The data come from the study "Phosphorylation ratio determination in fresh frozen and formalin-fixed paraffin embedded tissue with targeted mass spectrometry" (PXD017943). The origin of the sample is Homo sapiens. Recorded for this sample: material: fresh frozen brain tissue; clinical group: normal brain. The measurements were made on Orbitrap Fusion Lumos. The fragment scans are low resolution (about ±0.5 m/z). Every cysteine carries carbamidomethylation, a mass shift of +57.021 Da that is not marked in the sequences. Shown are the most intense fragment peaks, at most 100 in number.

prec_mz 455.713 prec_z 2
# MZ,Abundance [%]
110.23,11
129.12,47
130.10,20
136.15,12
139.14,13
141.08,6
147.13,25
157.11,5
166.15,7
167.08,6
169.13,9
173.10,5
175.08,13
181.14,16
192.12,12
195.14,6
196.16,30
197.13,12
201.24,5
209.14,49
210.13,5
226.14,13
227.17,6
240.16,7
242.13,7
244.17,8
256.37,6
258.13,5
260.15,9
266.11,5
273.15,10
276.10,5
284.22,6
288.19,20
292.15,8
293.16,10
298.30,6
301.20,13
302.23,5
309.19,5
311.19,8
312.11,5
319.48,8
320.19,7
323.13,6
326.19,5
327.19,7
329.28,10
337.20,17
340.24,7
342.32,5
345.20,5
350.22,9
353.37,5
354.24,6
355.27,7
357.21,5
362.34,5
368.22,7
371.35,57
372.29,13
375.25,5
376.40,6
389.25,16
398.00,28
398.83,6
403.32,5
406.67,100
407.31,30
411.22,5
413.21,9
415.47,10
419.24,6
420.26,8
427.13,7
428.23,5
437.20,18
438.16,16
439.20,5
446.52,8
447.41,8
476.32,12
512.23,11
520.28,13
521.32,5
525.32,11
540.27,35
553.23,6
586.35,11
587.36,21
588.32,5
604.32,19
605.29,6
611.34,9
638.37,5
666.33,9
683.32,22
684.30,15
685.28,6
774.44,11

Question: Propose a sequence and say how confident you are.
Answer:
* AHQFS[+79.9663]IK: 99%

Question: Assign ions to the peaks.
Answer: 147.13 is y1, 260.15 is y2, 427.13 is y3, 420.26 is y6^2, 209.14 is b2, 337.20 is b3, 129.12 is y1-H2O, 329.28 is y3-H3PO4, 476.32 is y4-H3PO4, 604.32 is y5-H3PO4, 371.35 is y6-H3PO4^2, 320.19 is b3-NH3, 553.23 is b5-H3PO4, 666.33 is b6-H3PO4, 181.14 is a2, 309.19 is a3, 406.67 is precursor-H3PO4^2, 110.23 is H immonium, 605.29 is y5-H3PO4+i

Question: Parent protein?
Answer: Serine/threonine-protein kinase MRCK beta (CDC42BPB, Q9Y5S2), residues 1025 to 1031.

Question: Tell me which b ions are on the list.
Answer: b2 and b3.

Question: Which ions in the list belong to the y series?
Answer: y1, y2, y3 and y6.